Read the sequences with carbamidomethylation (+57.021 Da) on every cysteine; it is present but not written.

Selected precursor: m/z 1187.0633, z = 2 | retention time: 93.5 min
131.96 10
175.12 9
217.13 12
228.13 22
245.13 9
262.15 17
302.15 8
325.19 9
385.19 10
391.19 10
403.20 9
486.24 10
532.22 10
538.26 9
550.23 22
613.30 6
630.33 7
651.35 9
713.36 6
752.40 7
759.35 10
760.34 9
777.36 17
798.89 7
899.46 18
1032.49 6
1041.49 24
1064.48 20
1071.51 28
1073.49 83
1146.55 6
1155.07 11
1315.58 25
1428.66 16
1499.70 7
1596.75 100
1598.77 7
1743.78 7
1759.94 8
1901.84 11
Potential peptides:
* LNPFGTM[Oxidation]PALEDGDFTLFESR (confidence 90%)
Formula: C106H157N25O35S
Monoisotopic mass: 2372.0995 Da
Mass error: +5.3 ppm
Explained intensity: 86%
Taxon: Marchantia polymorpha
Measured neutral mass: 2372.112 Da
Order taken from the database: L1-N2, G5-T6, E11-D12, G13-D14
Matched peaks:
- 1596.75: y14
- 1073.49: y19^2
- 1071.51: y9
- 1315.58: y11
- 1041.49: y19-64^2
- 228.13: b2
- 550.23: int. PFGTM[Oxidation]
- 1064.48: y19-18^2
- 899.46: y7
- 262.15: y2
- 777.36: b7
- 1428.66: y12
- 217.13: int. PF-28
- 1901.84: y17
- 759.35: b7-18
- 391.19: y3
- 538.26: y4
- 175.12: y1
- 403.20: int. PFGT
- 325.19: b3
- 245.13: int. PF
- 651.35: y5
- 302.15: int. PFG
- 1743.78: y15
- 798.89: y14^2
- 630.33: b6
- 1499.70: y13
- 752.40: y6
- 613.30: b6-17
- 713.36: b7-64

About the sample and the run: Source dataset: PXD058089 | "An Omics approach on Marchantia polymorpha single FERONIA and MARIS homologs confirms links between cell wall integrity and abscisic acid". Sample organism: Marchantia polymorpha. Sample details: run type: fraction series; material: thallus with rhizoids; pooled conditions: Tak-1, Tak-2, Mpfer-1, Mpmri-1; extract: strong cation exchange fractionation; fraction: SCX fraction 8. Proteins were proteolysed with trypsin. Instrument: Q Exactive Plus, HCD.